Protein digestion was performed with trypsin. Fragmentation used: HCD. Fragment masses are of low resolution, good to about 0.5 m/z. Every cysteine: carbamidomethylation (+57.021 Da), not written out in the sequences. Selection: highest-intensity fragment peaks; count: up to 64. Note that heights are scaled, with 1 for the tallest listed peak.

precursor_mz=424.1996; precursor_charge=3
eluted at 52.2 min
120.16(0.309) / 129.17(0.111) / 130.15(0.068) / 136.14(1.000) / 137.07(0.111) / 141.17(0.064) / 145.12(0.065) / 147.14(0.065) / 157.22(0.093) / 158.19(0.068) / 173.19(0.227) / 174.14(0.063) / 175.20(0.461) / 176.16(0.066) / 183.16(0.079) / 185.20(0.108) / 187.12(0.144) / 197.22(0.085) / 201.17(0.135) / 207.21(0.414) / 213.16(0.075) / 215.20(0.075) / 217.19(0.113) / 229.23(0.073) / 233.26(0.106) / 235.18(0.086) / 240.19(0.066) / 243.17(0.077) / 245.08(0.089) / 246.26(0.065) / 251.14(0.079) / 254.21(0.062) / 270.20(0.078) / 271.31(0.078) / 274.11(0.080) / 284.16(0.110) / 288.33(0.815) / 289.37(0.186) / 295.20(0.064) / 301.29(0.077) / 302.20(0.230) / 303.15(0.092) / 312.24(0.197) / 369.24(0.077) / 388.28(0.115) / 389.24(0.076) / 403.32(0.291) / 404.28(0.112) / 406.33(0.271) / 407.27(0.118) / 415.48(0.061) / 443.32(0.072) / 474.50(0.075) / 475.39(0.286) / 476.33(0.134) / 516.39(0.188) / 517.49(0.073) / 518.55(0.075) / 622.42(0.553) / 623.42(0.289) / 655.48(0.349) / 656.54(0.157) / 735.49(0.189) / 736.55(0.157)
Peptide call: AYDGEIFYHR (confidence 0.99)
Molecular formula: C59H79N15O17
Monoisotopic mass: 1269.5778 Da
Precursor error: -0.7 ppm
Explained intensity: 38%
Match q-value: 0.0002
Neutral mass: 1269.577 Da
Residues whose order the peaks leave open: A1-Y2, D3-E5
Annotated peaks: 120.16 immonium F, 136.14 immonium Y, 175.20 y1+, 207.21 a2+, 217.19 b2-H2O+, 235.18 b2+, 295.20 y2-NH3+, 312.24 y2+, 475.39 y3+, 622.42 y4+, 623.42 y4+ isotope, 735.49 y5+